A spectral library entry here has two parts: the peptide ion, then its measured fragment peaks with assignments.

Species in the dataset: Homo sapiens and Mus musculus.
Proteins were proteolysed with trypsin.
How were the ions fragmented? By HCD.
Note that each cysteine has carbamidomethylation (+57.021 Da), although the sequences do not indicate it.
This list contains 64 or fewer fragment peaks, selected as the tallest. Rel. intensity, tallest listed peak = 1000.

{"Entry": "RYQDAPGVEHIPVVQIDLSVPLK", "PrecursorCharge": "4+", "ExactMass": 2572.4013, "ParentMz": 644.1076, "peak_mz": [731.88, 633.81, 577.27, 357.25, 771.46, 781.41, 845.44, 884.55, 110.07, 563.26, 120.08, 1266.62, 543.35, 682.34, 136.08, 830.45, 147.11, 656.44, 1016.48, 197.13, 129.10, 729.41, 201.12, 619.82, 959.49, 748.36, 1037.96, 215.14, 995.58, 767.41, 626.37, 258.16, 1037.48, 169.13, 717.87, 569.81, 228.13, 183.15, 296.20, 229.12, 260.20, 1012.60, 159.09, 456.32, 472.28, 853.45, 130.09, 272.17, 756.38, 185.16, 887.43, 173.13, 424.25, 1153.55, 211.14, 497.80, 625.32, 730.40, 199.18, 1044.59, 657.44, 748.87, 563.78, 326.17], "I": [1000, 955, 875, 811, 580, 416, 347, 342, 341, 332, 321, 313, 280, 278, 258, 254, 242, 239, 216, 208, 200, 167, 156, 135, 127, 118, 115, 113, 110, 109, 106, 101, 96, 93, 90, 90, 88, 88, 88, 88, 85, 84, 84, 83, 82, 82, 81, 80, 80, 79, 77, 76, 71, 71, 71, 69, 66, 66, 66, 64, 62, 58, 57, 56], "ion": ["b13 2+", "b11 2+", "b10 2+", "y3", "y7", "b14 2+", "b15 2+", "y8", "immonium H", "b4", "", "b11", "y5", "b12 2+", "immonium Y", "", "y1", "", "b9", "internal-PV", "y1-H2O", "", "internal-LS", "", "b17 2+", "", "", "", "y9-NH3", "", "", "", "", "internal-PV-CO", "", "", "internal-VQ", "internal-IP-CO", "internal-PVV", "internal-VE", "y2", "y9", "", "y4", "", "", "y1-NH3", "", "", "", "b8", "internal-LS-CO", "internal-PVVQ", "b10", "internal-IP", "y9-H2O 2+", "", "", "", "", "", "", "", ""]}
Probability: 99%